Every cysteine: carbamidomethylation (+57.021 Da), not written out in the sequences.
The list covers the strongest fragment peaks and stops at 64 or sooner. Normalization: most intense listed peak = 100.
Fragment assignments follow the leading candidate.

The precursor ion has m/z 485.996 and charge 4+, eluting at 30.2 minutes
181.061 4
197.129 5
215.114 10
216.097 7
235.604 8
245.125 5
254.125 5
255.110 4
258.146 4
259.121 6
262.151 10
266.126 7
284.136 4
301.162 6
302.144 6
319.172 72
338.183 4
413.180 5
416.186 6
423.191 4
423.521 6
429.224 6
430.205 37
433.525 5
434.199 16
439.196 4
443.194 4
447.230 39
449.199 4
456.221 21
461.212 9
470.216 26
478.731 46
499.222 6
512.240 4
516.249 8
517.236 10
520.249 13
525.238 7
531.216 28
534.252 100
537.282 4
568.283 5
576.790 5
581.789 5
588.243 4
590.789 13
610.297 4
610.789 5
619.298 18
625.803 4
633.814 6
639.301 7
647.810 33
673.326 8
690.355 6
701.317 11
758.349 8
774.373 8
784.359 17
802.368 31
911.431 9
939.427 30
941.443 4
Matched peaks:
534.252,b10 2+
319.172,y3
447.230,y4
430.205,y4-NH3
647.810,b13 2+
802.368,b8
939.427,b9
531.216,b5
470.216,b9 2+
619.298,b12 2+
784.359,b8-H2O
590.789,b11 2+
701.317,b7
517.236,y5-NH3
262.151,y2
215.114,y4-H2O 2+
461.212,b9-H2O 2+
911.431,a9
673.326,a7
516.249,y5-H2O
774.373,a8
525.238,b10-H2O 2+
266.126,int. HQ
216.097,int. SQ
639.301,b13-NH3 2+
302.144,y3-NH3
429.224,y4-H2O
259.121,y5-NH3 2+
416.186,b4
301.162,y3-H2O
610.789,b12-NH3 2+
581.789,b11-H2O 2+
245.125,y2-NH3
610.297,b12-H2O 2+
258.146,int. GLS
Proposed peptides:
- SGDRN[Deamidated]GLTHQLGGLSQGSR, probability 0.98
Molecular formula: C77H129N29O30
Calculated monoisotopic mass: 1939.9460 Da
Bond coverage: 12 of 18
Source protein: NF-kappa-B-activating protein (NKAP, Q8N5F7)
Location: 50-68
Taxon: Homo sapiens

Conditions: The digesting enzyme was trypsin. Run on Q Exactive, fragmented with HCD.